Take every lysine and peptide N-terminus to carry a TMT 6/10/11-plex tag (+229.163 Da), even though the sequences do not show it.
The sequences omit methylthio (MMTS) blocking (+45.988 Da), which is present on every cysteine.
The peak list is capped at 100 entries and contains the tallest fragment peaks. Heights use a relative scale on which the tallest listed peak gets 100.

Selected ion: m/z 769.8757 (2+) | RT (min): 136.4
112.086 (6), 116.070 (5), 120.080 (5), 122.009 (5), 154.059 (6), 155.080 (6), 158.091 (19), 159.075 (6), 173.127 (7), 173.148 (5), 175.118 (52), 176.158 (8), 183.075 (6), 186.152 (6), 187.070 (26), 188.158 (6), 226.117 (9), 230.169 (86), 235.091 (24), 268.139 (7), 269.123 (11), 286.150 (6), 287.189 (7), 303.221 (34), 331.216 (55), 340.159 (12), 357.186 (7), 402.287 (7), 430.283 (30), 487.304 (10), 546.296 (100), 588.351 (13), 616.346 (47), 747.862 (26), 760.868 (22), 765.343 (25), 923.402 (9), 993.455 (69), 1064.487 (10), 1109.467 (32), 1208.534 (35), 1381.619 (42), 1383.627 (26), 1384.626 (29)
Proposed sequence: TVGECLDATAQR
Reliability: 0.99
Modified residues: only the fixed ones | Formula: C59[13C]4H108N17[15N]O22S2 | Monoisotopic mass: 1537.7432 Da | Error: -4.1 ppm | Bonds covered: 8 of 11 | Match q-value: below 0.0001 | Measured neutral mass: 1537.737 Da | Order not fixed by the main ion series: L6-D7, T9-Q11
Ions assigned: imm(R-NH3) at 112.086, y1-NH3 at 158.091, int. GE-CO at 159.075, y1 at 175.118, int. GE at 187.070, cleaved tag at 230.169, y2-NH3 at 286.150, a1 at 303.221, b1 at 331.216, y3-NH3 at 357.186, a2 at 402.287, b2 at 430.283, b3 at 487.304, y5 at 546.296, a4 at 588.351, b4 at 616.346, precursor-H2O^2 at 760.868, b5 at 765.343, y8 at 923.402, b7 at 993.455, b8 at 1064.487, y10 at 1109.467, y11 at 1208.534

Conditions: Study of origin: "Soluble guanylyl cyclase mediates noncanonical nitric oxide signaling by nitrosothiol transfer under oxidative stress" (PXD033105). The study's record names Mus musculus and Rattus norvegicus. Digestion protease: trypsin. Measurements were performed with Q Exactive HF as the instrument.